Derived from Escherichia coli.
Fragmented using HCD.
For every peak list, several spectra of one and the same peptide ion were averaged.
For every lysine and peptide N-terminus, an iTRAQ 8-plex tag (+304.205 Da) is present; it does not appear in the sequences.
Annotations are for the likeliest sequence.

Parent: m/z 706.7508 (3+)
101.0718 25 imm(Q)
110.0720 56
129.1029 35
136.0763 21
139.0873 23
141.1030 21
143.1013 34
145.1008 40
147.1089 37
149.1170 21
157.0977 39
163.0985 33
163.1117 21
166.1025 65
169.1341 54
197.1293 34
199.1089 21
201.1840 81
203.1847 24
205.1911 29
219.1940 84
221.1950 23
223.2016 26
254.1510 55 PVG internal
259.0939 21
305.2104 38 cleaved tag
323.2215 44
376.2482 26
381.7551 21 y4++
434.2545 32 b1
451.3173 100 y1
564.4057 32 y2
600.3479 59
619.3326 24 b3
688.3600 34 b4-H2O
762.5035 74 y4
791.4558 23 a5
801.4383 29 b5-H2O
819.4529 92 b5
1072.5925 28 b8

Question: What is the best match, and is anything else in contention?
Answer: EGQSLPVGVGQPTLK (confident, 99%)